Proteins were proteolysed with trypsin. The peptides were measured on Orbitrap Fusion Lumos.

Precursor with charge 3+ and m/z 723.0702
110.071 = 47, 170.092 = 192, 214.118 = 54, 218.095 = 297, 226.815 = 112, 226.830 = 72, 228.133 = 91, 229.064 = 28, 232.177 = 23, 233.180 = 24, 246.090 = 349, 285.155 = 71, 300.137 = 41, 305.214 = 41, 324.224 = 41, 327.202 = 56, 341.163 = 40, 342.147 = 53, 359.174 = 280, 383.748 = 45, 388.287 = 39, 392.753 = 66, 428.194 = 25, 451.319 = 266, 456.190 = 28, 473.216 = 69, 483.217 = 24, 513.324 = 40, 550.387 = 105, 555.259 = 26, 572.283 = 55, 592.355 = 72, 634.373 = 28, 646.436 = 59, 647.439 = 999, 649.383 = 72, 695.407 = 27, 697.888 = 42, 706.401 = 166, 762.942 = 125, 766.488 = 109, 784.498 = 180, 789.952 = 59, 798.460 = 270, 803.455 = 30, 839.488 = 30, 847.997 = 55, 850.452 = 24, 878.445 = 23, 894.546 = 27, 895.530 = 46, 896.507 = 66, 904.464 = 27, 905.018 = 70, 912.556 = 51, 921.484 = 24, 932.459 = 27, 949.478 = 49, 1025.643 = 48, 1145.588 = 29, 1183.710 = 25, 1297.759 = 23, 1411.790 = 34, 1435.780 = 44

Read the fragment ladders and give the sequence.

Taking the precursor at m/z 723.0702 with its charge of 3+, we get a neutral mass of 2166.189 Da.

The y-ion series, read from the C-terminus, with a start of 19.018 (water plus a proton):
y1 451.319: +432.301 = K(+304.21)
y2 550.387: +99.068 = V
y3 647.439: +97.052 = P
y4 784.498: +137.059 = H
y5 912.556: +128.058 = Q
y6 1025.643: +113.087 = L/I
y8 1183.710: +158.067 = a gap (could be A + S, or G + T, in either order)
y9 1297.759: +114.049 = N
y10 1411.790: +114.031 = N
Subtracting the last y ion from MH+: 755.41 = residues left unassigned

b series, read from the N-terminus, beginning at a proton (1.007):
b2 246.090: +245.083 = a gap (could be M + N, in either order)
b3 359.174: +113.084 = L/I
b4 473.216: +114.042 = N
b5 572.283: +99.067 = V

From b 572.283, y 1411.790 and the neutral mass: 184.13 = a gap (could be A + L/I, in either order)

Reading, N- to C-terminus: [245.083 Da]LNV[184.13 Da]NN[158.067 Da]LQHPVK[TMTpro] (unresolved stretches are given as masses). Leu and Ile weigh the same, so both are written L.

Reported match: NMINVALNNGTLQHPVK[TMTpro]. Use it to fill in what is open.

NM accounts for the 245.083 gap (calc. 245.083).
AL accounts for the 184.13 gap (calc. 184.121).
GT accounts for the 158.067 gap (calc. 158.069).
Total: 2166.190 Da calculated, 2166.189 Da from the precursor.

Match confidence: 99%
What each peak is:
451.32 → y(1)
550.39 → y(2)
647.44 → y(3)
324.22 → y(3)²⁺
784.50 → y(4)
392.75 → y(4)²⁺
912.56 → y(5)
1025.64 → y(6)
513.32 → y(6)²⁺
1183.71 → y(8)
592.36 → y(8)²⁺
1297.76 → y(9)
649.38 → y(9)²⁺
1411.79 → y(10)
706.40 → y(10)²⁺
762.94 → y(11)²⁺
798.46 → y(12)²⁺
848.00 → y(13)²⁺
905.02 → y(14)²⁺
246.09 → b(2)
359.17 → b(3)
473.22 → b(4)
572.28 → b(5)
766.49 → y(4)-H2O
895.53 → y(5)-NH3
697.89 → y(10)-NH3²⁺
789.95 → y(12)-NH3²⁺
839.49 → y(13)-NH3²⁺
896.51 → y(14)-NH3²⁺
229.06 → b(2)-NH3
341.16 → b(3)-H2O
342.15 → b(3)-NH3
456.19 → b(4)-NH3
555.26 → b(5)-NH3
218.10 → a(2)
214.12 → internal NV
228.13 → internal IN
285.16 → internal NVA
327.20 → internal INV
110.07 → immonium H
305.21 → whole tag